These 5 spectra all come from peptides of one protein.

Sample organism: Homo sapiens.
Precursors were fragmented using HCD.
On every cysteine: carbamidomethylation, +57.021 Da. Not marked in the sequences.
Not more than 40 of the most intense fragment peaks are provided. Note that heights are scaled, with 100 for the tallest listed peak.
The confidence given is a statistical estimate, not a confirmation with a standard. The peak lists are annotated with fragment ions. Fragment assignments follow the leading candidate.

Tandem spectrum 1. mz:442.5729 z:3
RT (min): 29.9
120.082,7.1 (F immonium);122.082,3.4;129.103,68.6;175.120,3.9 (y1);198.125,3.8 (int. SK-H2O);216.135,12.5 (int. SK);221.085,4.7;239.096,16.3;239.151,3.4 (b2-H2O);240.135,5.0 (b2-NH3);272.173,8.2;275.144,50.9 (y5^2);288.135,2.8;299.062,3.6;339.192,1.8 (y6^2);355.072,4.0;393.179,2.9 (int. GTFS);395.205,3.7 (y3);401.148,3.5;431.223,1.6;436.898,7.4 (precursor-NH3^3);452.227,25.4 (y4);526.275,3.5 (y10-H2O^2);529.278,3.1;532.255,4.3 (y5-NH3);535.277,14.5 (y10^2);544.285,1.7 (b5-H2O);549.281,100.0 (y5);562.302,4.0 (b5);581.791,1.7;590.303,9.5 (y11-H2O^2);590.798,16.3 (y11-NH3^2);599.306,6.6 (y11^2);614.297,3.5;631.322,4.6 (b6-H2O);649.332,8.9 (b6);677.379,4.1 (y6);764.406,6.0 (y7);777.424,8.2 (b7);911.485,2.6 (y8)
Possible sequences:
* KQGTFSKPGGYR (99%)

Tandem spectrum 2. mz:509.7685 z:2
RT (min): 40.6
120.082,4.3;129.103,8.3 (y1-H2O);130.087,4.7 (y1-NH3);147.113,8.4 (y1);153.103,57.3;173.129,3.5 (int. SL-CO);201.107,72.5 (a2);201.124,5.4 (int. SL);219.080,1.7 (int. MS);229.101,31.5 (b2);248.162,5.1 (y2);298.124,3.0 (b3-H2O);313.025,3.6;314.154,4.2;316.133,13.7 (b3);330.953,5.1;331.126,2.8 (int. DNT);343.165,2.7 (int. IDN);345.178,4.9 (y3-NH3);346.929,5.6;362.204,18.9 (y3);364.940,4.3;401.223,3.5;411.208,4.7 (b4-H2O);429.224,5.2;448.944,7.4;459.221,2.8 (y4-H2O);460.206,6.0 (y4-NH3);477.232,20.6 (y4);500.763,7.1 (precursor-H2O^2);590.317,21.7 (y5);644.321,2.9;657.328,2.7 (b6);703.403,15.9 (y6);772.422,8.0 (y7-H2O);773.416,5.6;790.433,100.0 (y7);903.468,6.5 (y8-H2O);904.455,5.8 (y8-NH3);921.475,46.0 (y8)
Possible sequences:
* PMSLIDNTK (99%)

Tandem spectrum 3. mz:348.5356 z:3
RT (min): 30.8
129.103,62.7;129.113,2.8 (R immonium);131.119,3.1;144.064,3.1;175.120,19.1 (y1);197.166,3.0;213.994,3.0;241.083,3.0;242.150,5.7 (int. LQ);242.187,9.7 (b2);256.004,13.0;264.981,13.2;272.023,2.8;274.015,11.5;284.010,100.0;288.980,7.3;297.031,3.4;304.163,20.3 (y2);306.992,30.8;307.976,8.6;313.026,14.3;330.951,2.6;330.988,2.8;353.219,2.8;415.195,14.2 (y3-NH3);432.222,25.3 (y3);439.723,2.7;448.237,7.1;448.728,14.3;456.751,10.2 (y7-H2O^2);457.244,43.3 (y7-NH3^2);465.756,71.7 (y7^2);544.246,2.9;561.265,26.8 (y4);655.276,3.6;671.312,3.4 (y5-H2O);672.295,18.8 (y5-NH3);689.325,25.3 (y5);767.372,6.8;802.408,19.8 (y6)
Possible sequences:
* LKLQEQER (99%)

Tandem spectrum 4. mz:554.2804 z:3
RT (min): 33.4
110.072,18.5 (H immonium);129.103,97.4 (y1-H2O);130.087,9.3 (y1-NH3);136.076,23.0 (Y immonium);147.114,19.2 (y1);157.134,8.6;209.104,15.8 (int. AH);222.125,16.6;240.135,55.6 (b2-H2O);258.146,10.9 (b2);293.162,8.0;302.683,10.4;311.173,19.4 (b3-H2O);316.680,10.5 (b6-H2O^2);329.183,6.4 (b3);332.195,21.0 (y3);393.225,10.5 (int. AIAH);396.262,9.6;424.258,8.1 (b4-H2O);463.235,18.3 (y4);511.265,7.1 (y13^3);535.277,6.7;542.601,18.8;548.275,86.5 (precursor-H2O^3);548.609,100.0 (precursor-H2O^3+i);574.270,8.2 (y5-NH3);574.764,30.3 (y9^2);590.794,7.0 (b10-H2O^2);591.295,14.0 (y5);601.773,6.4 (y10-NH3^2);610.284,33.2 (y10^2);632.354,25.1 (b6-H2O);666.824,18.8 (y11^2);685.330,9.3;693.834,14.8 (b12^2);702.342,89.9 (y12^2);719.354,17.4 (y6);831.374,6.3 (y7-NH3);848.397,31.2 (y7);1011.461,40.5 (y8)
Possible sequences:
* EKAIAHYEQQMGQK (99%)

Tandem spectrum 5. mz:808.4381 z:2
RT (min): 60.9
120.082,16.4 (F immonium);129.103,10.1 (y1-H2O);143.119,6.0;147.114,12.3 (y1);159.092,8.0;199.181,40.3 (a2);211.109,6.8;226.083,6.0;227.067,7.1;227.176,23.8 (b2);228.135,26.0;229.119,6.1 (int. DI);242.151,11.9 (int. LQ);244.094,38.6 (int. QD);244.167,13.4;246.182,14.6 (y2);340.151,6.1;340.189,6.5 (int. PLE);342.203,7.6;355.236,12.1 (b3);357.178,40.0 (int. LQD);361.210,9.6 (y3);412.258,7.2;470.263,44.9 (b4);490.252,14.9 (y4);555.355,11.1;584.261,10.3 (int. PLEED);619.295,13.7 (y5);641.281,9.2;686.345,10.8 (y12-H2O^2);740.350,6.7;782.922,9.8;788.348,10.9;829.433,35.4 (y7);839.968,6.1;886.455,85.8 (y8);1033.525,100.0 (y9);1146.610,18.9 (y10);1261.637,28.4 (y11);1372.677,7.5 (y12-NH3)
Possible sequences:
* LLQDIFGPLEEDVK (99%)

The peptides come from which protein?
Guanylate-binding protein 2 (GBP2, P32456).

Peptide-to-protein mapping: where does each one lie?
PMSLIDNTK (10-18), EKAIAHYEQQMGQK (327-340), LLQDIFGPLEEDVK (408-421), KQGTFSKPGGYR (421-432), LKLQEQER (550-557).

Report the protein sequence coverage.
56 of the 591 residues, or 9%.